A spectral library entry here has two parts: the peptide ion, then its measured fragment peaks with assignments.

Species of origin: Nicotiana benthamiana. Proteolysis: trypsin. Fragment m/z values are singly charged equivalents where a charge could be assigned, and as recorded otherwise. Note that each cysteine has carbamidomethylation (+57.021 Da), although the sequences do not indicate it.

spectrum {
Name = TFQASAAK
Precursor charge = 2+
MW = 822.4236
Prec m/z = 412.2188
[101.071, 25.3%] [imm Q]  [120.081, 24.8%] [imm F]  [129.102, 48.3%] [y1-H2O+]  [130.086, 5.7%] [y1-NH3+]  [131.081, 16.5%] [internal AS-CO]
[136.076, 21.9%]  [143.118, 30.7%]  [147.113, 17.3%] [y1+]  [159.076, 8.7%] [internal AS]  [159.113, 8.2%]
[171.113, 11.9%]  [175.119, 19.8%]  [189.087, 7.4%]  [215.139, 16.9%]  [218.150, 8.8%] [y2+]
[221.128, 100.0%] [a2+]  [230.113, 6.9%] [internal ASA]  [244.166, 6.2%]  [249.123, 13.8%] [b2+]  [267.832, 7.1%]
[270.678, 8.8%]  [313.958, 14.3%]  [315.203, 6.6%]  [329.193, 25.4%]  [361.694, 6.1%] [y7++]
[376.218, 10.4%] [y4+]  [384.235, 5.8%]  [447.256, 25.2%] [y5+]  [453.209, 7.3%]  [537.245, 9.5%]
[540.349, 6.3%]  [557.303, 6.2%] [y6-H2O+]  [558.286, 27.0%] [y6-NH3+]  [575.314, 41.6%] [y6+]  [581.266, 35.6%]
[638.289, 8.6%]  [654.308, 21.9%]  [710.309, 31.0%]  [722.380, 6.2%] [y7+]  [779.477, 14.4%]
}
Probability correct: 99%

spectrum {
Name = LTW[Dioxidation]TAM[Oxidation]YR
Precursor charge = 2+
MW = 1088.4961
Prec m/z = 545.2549
[119.082, 12.0%]  [128.107, 79.5%]  [131.081, 26.4%]  [136.076, 39.3%] [imm Y]  [142.123, 28.3%]
[152.107, 12.9%]  [159.076, 13.2%]  [159.092, 14.2%] [imm W]  [169.133, 19.3%]  [174.055, 33.9%]
[175.119, 20.4%] [y1+]  [187.144, 63.9%] [a2+]  [197.128, 26.0%] [b2-H2O+]  [201.123, 29.4%]  [214.056, 21.7%]
[215.139, 50.8%] [b2+]  [225.123, 40.1%]  [243.134, 12.9%]  [246.145, 20.3%]  [262.151, 63.8%]
[300.191, 39.4%]  [312.151, 19.0%]  [338.182, 17.4%] [y2+]  [492.256, 25.4%] [y4-CH4SO+]  [556.254, 32.5%] [y4+]
[591.309, 24.5%]  [593.304, 45.4%] [y5-CH4SO+]  [657.302, 72.4%] [y5+]  [662.346, 24.0%]  [701.357, 31.3%]
[759.398, 100.0%]  [794.345, 24.8%]  [811.372, 71.6%] [y6-CH4SO+]  [846.430, 60.2%]  [858.343, 12.5%] [y6-NH3+]
[864.421, 18.0%]  [875.371, 50.6%] [y6+]  [912.420, 46.9%] [y7-CH4SO+]  [933.462, 33.0%]  [976.419, 39.3%] [y7+]
}
Probability correct: 90%